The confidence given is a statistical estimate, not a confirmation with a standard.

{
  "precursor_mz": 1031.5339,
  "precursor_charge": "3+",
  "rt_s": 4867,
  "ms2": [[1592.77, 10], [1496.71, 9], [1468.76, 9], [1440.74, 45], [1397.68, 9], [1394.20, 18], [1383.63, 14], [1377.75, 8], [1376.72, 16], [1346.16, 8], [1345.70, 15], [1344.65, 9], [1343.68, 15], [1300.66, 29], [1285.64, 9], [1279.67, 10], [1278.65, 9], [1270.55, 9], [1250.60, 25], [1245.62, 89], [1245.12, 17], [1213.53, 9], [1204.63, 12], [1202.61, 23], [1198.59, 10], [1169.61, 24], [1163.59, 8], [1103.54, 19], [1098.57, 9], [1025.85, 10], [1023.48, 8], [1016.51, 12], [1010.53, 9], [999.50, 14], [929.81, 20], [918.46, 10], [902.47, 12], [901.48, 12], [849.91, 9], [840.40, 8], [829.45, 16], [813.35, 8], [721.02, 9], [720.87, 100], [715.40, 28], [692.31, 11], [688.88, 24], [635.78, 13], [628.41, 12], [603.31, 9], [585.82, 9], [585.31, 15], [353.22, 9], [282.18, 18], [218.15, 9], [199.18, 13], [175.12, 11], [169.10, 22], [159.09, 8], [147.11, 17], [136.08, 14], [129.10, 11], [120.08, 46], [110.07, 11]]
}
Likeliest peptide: LIGDPNLEFVAMPALAPPEVQM[Oxidation]DPTLVAK (0.90)
Molecular formula: C140H226N32O42S2; Monoisotopic mass: 3091.5974 Da; Observed mass: 3091.580 Da; Residues whose order the peaks leave open: L1-F9, P13-A14, L15-A16, P18-D23, P24-V27
Peaks accounted for:
m/z 120.08: Imm-F
m/z 129.10: y1-H2O
m/z 147.11: y1
m/z 199.18: a2
m/z 218.15: y2
m/z 282.18: internal PAL
m/z 353.22: internal PALA
m/z 628.41: y6
m/z 688.88: y13-CH4SO++
m/z 720.87: y13++
m/z 999.50: b9
m/z 1025.85: parent-NH3+++
m/z 1098.57: b10
m/z 1169.61: b11
m/z 1300.66: b12
m/z 1343.68: y12
m/z 1440.74: y13
m/z 1468.76: b14
Likely also present: ALQHGSFDGGDQGLLNSFFSDWPLADATK [z=3] - y7 715.40, y8 901.48, y9 1016.51, y10 1103.54, b12 1213.53, y11 1250.60, b13 1270.55, b14 1383.63, y12 1397.68, b15 1496.71

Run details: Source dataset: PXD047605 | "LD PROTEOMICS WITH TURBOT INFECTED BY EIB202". Source organism: Scophthalmus maximus. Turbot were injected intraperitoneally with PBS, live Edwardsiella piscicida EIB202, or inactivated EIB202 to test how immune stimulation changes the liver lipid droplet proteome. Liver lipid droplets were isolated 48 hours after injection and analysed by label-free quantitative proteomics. Recorded for this sample: material: liver lipid droplets; time: 48 hours post-injection; treatment: PBS injection (control). The proteins were cleaved with trypsin. Which instrument and fragmentation? Q Exactive HF and HCD.